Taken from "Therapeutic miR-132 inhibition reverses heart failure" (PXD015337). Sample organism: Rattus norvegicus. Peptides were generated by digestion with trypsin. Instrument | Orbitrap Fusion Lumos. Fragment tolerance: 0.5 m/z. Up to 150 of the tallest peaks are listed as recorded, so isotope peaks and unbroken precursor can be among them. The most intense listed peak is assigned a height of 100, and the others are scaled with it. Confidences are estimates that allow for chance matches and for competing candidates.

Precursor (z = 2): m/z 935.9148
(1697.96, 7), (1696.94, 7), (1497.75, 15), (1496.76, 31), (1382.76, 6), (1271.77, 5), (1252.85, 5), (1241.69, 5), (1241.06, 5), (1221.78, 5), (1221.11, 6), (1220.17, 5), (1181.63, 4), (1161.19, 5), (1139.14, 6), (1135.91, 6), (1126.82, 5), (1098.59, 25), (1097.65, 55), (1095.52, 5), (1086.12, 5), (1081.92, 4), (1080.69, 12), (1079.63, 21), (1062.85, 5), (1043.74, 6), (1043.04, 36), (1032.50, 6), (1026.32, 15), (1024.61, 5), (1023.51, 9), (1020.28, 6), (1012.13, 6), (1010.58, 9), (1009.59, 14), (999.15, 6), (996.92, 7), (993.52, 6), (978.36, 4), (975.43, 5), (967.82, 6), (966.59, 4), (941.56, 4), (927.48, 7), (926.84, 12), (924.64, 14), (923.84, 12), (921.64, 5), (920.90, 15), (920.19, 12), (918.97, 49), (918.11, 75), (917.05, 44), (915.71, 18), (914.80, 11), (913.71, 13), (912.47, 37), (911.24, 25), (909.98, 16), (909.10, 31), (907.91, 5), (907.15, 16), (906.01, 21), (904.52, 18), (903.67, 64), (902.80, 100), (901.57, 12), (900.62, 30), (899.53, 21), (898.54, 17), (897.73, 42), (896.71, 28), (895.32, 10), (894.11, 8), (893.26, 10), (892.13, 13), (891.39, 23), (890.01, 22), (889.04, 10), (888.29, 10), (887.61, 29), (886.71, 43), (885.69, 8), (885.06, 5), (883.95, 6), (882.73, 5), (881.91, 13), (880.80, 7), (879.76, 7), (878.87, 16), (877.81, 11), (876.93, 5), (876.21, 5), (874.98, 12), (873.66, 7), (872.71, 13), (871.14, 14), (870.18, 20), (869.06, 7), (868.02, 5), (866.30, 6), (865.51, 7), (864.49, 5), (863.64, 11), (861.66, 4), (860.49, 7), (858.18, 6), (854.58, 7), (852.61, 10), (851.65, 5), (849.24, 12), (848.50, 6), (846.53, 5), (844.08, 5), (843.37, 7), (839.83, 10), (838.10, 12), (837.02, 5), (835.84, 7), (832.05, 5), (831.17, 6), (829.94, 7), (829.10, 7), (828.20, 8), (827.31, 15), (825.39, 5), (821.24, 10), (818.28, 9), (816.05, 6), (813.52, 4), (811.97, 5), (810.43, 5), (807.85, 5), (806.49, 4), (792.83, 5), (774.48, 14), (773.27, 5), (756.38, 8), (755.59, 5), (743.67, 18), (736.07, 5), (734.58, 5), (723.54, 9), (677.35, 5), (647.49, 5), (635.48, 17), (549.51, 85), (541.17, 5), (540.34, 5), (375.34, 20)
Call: GQAESEGDAPGPREDAER
Confidence: 99%
Molecular formula: C73H115N25O33 | Theoretical neutral mass: 1869.8089 Da | Share of listed intensity explained: 20% | Taxon: Rattus norvegicus | Residues the ladder does not order: G1-E4, S5-E6, G7-D8, A9-G11, P12-D15, A16-E17
Peak identities: y3 at 375.34, y10²⁺ at 549.51, y12²⁺ at 635.48, y14²⁺ at 743.67, b8-H2O at 756.38, b8 at 774.48, b9-H2O at 827.31, b9-H2O M+1 at 828.20, y7-H2O at 854.58, y7 at 872.71, y7 M+1 at 873.66, parent-H2O²⁺ at 926.84, y9-NH3 at 1009.59, y9-NH3 M+1 at 1010.58, y10-H2O or b12-NH3 at 1079.63, y10 at 1097.65, y10 M+1 at 1098.59, b15 at 1496.76, b15 M+1 at 1497.75, b17 at 1696.94, b17 M+1 at 1697.96